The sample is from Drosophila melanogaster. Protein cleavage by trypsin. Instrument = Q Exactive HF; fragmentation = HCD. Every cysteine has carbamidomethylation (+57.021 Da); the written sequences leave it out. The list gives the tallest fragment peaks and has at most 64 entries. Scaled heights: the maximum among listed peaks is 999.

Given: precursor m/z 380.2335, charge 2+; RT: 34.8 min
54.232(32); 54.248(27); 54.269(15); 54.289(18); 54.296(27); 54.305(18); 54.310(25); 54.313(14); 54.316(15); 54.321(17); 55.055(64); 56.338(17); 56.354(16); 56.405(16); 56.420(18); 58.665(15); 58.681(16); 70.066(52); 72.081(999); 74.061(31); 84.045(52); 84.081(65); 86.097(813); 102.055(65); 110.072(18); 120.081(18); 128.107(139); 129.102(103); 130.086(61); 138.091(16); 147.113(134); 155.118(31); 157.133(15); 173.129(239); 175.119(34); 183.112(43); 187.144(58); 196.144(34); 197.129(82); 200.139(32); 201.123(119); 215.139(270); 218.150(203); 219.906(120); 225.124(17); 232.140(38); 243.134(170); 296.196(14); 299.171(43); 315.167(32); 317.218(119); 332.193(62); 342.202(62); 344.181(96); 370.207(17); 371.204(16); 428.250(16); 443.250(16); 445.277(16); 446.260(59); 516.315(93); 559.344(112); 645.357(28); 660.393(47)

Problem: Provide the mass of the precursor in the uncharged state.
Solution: Multiplying (m/z − 1.00728) by 2 gives a neutral mass of 758.452 Da.

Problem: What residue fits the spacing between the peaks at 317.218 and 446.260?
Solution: A residue mass of 129.043, that of glutamate (E), matches the observed gap of 129.042.

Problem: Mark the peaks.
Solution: 147.11 [y1 +K], 218.15 [y2 +A], 317.22 [y3 +V], 446.26 [y4 +E], 559.34 [y5 +L], 660.39 [y6 +T], 201.12 [b2 +VT], 443.25 [b4 +LE], 129.10 [y1-H2O], 130.09 [y1-NH3], 200.14 [y2-H2O], 428.25 [y4-H2O], 183.11 [b2-H2O], 296.20 [b3-H2O], 173.13 [a2], 187.14 [TL-CO internal], 197.13 [TL-H2O internal], 215.14 [TL internal], 225.12 [LE-H2O internal], 243.13 [LE internal], 342.20 [LEV internal], 344.18 [TLE internal], 72.08 [V immonium], 74.06 [T immonium], 84.05 [E-H2O immonium], 84.08 [K-NH3 immonium], 86.10 [L/I immonium], 102.06 [E immonium]

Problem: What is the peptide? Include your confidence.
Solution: VTLEVAK
Posterior probability: 0.99

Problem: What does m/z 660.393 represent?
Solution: The m/z 660.393 peak is y6, meaning the last 6 residues (TLEVAK), charge 1+.

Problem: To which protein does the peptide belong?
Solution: V-type proton ATPase catalytic subunit A isoform 1 (Vha68-1, P48602), residues 504 to 510.